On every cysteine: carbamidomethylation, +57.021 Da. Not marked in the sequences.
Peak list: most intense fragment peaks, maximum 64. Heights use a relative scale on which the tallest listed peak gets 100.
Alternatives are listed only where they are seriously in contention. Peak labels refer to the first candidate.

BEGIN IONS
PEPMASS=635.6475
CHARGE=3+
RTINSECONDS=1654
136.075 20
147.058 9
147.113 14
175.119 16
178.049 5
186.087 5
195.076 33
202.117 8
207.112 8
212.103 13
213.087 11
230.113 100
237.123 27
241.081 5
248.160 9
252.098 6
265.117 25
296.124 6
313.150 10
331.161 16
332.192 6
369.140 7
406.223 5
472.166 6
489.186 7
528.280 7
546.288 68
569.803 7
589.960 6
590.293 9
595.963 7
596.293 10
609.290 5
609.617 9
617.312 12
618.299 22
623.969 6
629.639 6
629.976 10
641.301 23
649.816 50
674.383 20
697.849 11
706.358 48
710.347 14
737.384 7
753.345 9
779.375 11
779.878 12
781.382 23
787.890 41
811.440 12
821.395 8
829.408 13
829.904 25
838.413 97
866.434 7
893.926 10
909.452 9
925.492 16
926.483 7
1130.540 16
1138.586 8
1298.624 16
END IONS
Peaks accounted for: 147.113 y1, 248.160 y2, 546.288 y5, 674.383 y6, 811.440 y7, 406.223 y7^2, 925.492 y8, 1138.586 y10, 569.803 y10^2, 1298.624 y11, 649.816 y11^2, 706.358 y12^2, 787.890 y13^2, 838.413 y14^2, 230.113 b2, 331.161 b3, 528.280 y5-18, 641.301 y11-17^2, 697.849 y12-17^2, 779.375 y13-17^2, 829.408 y14-18^2, 829.904 y14-17^2, 893.926 y15-17^2, 212.103 b2-18, 213.087 b2-17, 313.150 b3-18, 202.117 a2, 629.639 precursor-18^3, 629.976 precursor-17^3, 237.123 internal TY-28, 265.117 internal TY, 136.075 Imm-Y, 779.878 y13-17^2 isotope
ID: TQTYICNVNHKPSNTK (firm, 99%)
Molecular formula: C80H129N25O27S; Monoisotopic mass: 1903.9210 Da; Precursor error: -0.2 ppm; Intensity explained: 71%; Backbone bonds with an ion: 11 of 15; Measured neutral mass: 1903.921 Da

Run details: organism=Homo sapiens. The experiment used HCD for fragmentation.